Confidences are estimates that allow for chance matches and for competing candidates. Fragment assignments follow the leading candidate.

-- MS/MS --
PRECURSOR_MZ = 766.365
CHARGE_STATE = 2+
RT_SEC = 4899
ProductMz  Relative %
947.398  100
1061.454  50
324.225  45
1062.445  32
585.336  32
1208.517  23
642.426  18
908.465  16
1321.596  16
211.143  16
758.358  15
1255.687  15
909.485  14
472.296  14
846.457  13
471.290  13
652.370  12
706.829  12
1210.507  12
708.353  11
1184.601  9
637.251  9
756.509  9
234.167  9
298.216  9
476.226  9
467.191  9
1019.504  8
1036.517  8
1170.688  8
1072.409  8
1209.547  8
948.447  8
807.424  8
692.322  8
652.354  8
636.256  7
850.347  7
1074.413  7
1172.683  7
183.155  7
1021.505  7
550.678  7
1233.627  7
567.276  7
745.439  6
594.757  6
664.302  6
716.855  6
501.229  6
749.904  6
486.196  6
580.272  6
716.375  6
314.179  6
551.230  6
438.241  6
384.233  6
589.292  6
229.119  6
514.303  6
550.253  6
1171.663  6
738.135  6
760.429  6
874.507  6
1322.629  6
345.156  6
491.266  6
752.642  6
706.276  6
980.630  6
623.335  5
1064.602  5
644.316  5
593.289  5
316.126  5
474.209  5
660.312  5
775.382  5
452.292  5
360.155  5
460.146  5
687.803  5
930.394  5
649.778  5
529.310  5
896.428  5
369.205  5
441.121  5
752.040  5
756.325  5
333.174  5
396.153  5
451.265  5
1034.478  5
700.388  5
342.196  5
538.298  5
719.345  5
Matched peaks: 476.226 [y(3)] | 636.256 [y(4)] | 850.347 [y(6)] | 947.398 [y(7)] | 474.209 [y(7)(2+)] | 1061.454 [y(8)] | 1208.517 [y(9)] | 1321.596 [y(10)] | 211.143 [b(2)] | 324.225 [b(3)] | 471.290 [b(4)] | 585.336 [b(5)] | 930.394 [y(7)-17] | 687.803 [y(11)-18(2+)]
Proposed peptide: (+26)-LALFNPDVC(cam)WDR [90%]
Modified residues: an acetaldehyde adduct on the N-terminus and carbamidomethylation on C9 | Share of listed intensity explained: 34% | Bonds covered: 7 of 11 | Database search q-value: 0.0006 | From protein: Cytochrome c oxidase subunit NDUFA4 (NDUFA4, O00483) | Protein positions: 36-47 | Organism: Homo sapiens | Neutral mass: 1530.715 Da | Residues whose order the peaks leave open: L1-A2, D7-V8, W10-R12

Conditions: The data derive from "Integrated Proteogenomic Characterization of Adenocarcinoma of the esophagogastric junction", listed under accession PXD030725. The sample analysed here came from Homo sapiens. Conditions of this sample: material: esophagogastric junction tissue. The peptides come from proteins digested with trypsin. Instrument for these spectra: autoflex.